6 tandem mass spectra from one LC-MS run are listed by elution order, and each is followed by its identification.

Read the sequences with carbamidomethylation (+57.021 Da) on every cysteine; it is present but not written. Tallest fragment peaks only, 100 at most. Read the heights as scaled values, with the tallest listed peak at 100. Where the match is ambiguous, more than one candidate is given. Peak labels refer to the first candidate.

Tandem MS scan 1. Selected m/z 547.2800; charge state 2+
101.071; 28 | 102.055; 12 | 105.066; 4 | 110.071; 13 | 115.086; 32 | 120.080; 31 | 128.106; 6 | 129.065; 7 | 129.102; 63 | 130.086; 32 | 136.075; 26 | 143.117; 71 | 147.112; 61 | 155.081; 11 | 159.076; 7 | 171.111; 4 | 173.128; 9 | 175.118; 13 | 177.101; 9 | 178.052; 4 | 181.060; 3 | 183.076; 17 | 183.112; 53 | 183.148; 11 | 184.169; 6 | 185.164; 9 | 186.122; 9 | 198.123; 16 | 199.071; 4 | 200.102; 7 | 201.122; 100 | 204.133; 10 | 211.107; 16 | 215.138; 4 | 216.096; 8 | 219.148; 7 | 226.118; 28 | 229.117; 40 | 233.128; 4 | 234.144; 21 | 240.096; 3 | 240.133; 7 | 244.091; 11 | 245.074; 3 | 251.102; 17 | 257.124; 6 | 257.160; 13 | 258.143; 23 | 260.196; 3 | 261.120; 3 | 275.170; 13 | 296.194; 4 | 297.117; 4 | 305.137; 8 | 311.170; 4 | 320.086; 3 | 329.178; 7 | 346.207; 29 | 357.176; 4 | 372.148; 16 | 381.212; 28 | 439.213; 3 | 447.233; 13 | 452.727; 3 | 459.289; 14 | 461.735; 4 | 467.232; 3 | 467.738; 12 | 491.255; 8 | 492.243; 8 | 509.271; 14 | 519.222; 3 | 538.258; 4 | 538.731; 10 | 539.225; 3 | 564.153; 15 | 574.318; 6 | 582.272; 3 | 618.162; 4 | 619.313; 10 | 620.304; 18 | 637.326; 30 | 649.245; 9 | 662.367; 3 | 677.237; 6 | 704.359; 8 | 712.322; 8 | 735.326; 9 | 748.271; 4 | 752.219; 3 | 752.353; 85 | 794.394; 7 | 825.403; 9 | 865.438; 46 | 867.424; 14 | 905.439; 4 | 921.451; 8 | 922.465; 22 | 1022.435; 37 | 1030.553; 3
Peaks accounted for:
147.112: y1 +K
234.144: y2 +S
381.212: y3 +F
509.271: y4 +Q
637.326: y5 +Q
752.353: y6 +D
865.438: y7 +I
229.117: b2 +EV
129.102: y1-H2O
130.086: y1-NH3
491.255: y4-H2O
492.243: y4-NH3
619.313: y5-H2O
620.304: y5-NH3
735.326: y6-NH3
211.107: b2-H2O
439.213: b4-H2O
102.055: a1
201.122: a2
357.176: int(IDQ)
372.148: int(DQQ)
101.071: Imm-Q
120.080: Imm-F
Candidate: EVIDQQFSK
ID confidence: 99%
Protein match: Reticulon-like protein (rtnlc, Q54CA6)
Residues: 280-288
Neutral mass: 1092.545 Da
Order taken from the database: E1-V2

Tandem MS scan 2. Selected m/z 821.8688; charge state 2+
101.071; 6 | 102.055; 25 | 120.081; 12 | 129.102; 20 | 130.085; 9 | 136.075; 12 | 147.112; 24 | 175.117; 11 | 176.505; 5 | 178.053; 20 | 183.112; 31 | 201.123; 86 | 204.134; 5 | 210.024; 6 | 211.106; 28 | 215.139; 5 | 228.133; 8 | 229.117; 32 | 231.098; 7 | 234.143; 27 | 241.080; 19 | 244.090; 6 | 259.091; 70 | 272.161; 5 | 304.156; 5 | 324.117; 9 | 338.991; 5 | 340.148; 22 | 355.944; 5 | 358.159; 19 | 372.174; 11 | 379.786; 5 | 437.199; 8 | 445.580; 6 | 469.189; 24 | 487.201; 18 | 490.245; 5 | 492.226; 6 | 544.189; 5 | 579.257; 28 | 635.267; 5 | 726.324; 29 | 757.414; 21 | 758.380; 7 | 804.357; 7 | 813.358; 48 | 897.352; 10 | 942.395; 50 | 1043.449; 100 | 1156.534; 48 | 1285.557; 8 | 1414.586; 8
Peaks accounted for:
147.112: y1 +K
234.143: y2 +S
492.226: y4 +EE
579.257: y5 +S
726.324: y6 +F
813.358: y7 +S
942.395: y8 +E
1043.449: y9 +T
1156.534: y10 +L
1285.557: y11 +E
229.117: b2 +EV
358.159: b3 +E
487.201: b4 +E
129.102: y1-H2O
130.085: y1-NH3
211.106: b2-H2O
340.148: b3-H2O
469.189: b4-H2O
102.055: a1
201.123: a2
215.139: int(LT)
231.098: int(TE)
241.080: int(EE-H2O)
259.091: int(EE)
372.174: int(EEL)
120.081: Imm-F
Candidate: EVEELTESFSEESK
ID confidence: 99%
Protein match: Myosin-2 heavy chain (mhcA, P08799)
Residues: 983-996
Neutral mass: 1641.723 Da
Order taken from the database: E1-V2

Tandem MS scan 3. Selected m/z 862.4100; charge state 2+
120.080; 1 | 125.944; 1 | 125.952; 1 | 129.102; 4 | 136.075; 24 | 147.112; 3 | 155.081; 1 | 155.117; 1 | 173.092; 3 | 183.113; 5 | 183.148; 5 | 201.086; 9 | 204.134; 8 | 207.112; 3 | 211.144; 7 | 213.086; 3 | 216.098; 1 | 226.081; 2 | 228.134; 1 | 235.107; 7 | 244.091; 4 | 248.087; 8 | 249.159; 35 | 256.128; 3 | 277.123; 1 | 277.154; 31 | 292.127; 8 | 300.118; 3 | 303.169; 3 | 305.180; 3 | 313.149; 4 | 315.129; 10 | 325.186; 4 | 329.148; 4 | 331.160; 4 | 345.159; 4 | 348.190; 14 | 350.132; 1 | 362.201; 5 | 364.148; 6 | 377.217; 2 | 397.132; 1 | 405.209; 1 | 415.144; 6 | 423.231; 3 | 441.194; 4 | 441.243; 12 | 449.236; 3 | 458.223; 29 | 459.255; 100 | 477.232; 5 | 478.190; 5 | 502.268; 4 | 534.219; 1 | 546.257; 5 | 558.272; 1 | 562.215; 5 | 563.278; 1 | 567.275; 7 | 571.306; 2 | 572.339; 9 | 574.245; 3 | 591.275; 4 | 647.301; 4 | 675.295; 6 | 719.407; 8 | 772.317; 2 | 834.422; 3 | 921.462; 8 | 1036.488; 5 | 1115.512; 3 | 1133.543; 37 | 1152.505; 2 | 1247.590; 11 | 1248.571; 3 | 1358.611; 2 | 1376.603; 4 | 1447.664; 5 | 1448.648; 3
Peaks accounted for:
147.112: y1 +K
204.134: y2 +G
305.180: y3 +T
362.201: y4 +G
459.255: y5 +P
572.339: y6 +L
719.407: y7 +F
921.462: y9 +SD
1036.488: y10 +D
1133.543: y11 +P
567.275: y11^2
1247.590: y12 +N
1447.664: y14 +AE
277.154: b2 +IY
348.190: b3 +A
477.232: b4 +E
591.275: b5 +N
129.102: y1-H2O
441.243: y5-H2O
558.272: y11-H2O^2
1358.611: y13-H2O
574.245: b5-NH3
249.159: a2
449.236: a4
563.278: a5
155.081: int(PG)
173.092: int(AE-CO)
183.148: int(LP-CO)
201.086: int(AE)
207.112: int(YA-CO)
211.144: int(LP)
213.086: int(PD)
216.098: int(GTG)
226.081: int(EN-H2O)
235.107: int(YA)
244.091: int(EN)
256.128: int(PGT)
300.118: int(PDS)
313.149: int(PGTG)
315.129: int(AEN)
350.132: int(SDF)
364.148: int(YAE)
415.144: int(PDSD)
478.190: int(YAEN)
562.215: int(PDSDF)
675.295: int(PDSDFL)
120.080: Imm-F
136.075: Imm-Y
Candidate: IYAENPDSDFLPGTGK
ID confidence: 99%
Protein match: Methylcrotonoyl-CoA carboxylase subunit alpha, mitochondrial (mccA, Q54KE6)
Residues: 367-382
Neutral mass: 1722.805 Da
Order taken from the database: I1-Y2, S8-D9

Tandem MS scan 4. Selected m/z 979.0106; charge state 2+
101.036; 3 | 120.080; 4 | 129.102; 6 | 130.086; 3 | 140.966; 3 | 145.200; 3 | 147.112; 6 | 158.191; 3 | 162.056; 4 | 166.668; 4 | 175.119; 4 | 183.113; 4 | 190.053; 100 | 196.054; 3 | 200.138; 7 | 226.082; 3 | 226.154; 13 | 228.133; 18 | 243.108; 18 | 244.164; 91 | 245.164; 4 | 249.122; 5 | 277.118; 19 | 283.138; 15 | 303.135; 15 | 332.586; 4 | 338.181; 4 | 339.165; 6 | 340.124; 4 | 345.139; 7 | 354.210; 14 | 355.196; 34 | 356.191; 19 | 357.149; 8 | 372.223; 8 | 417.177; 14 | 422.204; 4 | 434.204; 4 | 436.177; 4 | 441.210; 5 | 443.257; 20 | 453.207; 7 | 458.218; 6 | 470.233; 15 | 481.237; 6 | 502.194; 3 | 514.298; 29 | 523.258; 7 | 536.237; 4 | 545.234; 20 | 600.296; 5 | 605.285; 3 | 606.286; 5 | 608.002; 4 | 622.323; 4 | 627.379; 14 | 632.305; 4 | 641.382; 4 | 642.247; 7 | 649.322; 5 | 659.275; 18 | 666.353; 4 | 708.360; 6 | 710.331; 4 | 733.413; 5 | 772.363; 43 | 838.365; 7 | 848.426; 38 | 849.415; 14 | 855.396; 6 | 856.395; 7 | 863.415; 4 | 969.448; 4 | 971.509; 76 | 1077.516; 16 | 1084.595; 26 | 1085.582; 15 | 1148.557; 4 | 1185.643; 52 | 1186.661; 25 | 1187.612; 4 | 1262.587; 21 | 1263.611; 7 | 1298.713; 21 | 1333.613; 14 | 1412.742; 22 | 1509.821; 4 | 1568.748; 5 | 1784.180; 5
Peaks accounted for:
147.112: y1 +K
244.164: y2 +P
372.223: y3 +Q
443.257: y4 +A
514.298: y5 +A
627.379: y6 +I
971.509: y9 +SQE
1084.595: y10 +I
1185.643: y11 +T
1298.713: y12 +L
190.053: b1 +[+42.0106]-M[+15.9949]
303.135: b2 +L
417.177: b3 +N
545.234: b4 +Q
659.275: b5 +N
772.363: b6 +L
129.102: y1-H2O
130.086: y1-NH3
226.154: y2-H2O
354.210: y3-H2O
355.196: y3-NH3
481.237: b4-CH4SO
642.247: b5-NH3
708.360: b6-CH4SO
855.396: b7-H2O
856.395: b7-NH3
1568.748: b14-NH3
162.056: a1
200.138: int(LN-CO)
228.133: int(LN)
243.108: int(NQ)
345.139: int(SQE)
356.191: int(LNQ)
357.149: int(NQN)
470.233: int(LNQN)
Candidate: [+42.0106]-M[+15.9949]LNQNLTISQEIAAQPK
ID confidence: 99%
Protein match: Glutamate dehydrogenase 2 (glud2, Q54VI3)
Residues: 1-17
Neutral mass: 1956.007 Da
Order taken from the database: S9-E11
Probable second peptide in the scan: EFLSFANATQPEVNAYR, 2+, precursor 978.97. Ions: y1 175.119, b2 277.118, y2 338.181, y4 523.258, y5 622.323, y7 848.426, y10 1148.557

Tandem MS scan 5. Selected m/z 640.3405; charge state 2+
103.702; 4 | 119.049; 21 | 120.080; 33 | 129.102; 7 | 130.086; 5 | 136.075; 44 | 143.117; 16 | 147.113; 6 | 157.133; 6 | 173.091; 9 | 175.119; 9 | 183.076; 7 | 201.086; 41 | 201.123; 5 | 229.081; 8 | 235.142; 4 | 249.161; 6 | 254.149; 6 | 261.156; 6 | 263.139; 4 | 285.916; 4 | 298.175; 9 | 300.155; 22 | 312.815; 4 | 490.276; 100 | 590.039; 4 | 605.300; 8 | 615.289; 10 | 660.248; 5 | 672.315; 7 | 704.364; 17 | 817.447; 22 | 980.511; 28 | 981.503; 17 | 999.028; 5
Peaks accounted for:
175.119: y1 +R
490.276: y4 +PFA
605.300: y5 +D
704.364: y6 +V
817.447: y7 +L
980.511: y8 +Y
201.086: b2 +EA
300.155: b3 +V
183.076: b2-H2O
173.091: a2
235.142: int(VY-CO)
263.139: int(VY)
120.080: Imm-F
136.075: Imm-Y
Candidate: EAVYLVDPFAR
ID confidence: 99%
Protein match: TSET complex member tstB (tstB, Q54TB8)
Residues: 272-282
Neutral mass: 1278.666 Da
Order taken from the database: E1-A2, P8-A10

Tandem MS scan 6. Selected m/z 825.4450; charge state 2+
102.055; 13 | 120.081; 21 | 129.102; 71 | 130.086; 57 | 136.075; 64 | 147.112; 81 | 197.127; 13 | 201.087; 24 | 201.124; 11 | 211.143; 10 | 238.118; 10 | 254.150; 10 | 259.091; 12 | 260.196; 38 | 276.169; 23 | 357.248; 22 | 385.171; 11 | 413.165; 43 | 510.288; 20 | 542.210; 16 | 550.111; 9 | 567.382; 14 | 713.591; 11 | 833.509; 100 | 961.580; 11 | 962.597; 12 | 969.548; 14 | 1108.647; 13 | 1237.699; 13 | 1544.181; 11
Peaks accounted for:
147.112: y1 +K
260.196: y2 +L
510.288: y4 +SY
833.509: y7 +PLL
413.165: b4
542.210: b5 +E
129.102: y1-H2O
130.086: y1-NH3
385.171: a4
201.087: int(AE)
201.124: int(LS)
211.143: int(PL)
259.091: int(EE)
276.169: int(FK)
102.055: Imm-E
120.081: Imm-F
136.075: Imm-Y
Candidate: [-17.0265]-QTAEEFKPLLSYLK
ID confidence: 90%
Protein match: Endoplasmin homolog (grp94, Q9NKX1)
Residues: 591-604
Neutral mass: 1648.875 Da
Order taken from the database: Q1-E4, F6-K7, P8-L10, S11-Y12

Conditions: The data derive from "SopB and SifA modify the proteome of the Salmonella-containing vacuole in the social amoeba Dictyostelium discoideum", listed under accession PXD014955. The study covers Dictyostelium discoideum and Salmonella enterica subsp. enterica serovar Typhimurium str. 14028S. The study asks how the Salmonella Typhimurium effectors SopB and SifA remodel the Salmonella-containing vacuole in the amoeba Dictyostelium discoideum. Fractions enriched in the vacuoles were isolated from amoebae infected with wild-type, sopB or sifA bacteria and analysed by gel-fractionated shotgun proteomics. Sample details: fraction: gel slice 4. Proteolytic enzyme: trypsin. Mass spectrometer Q Exactive, fragmentation HCD.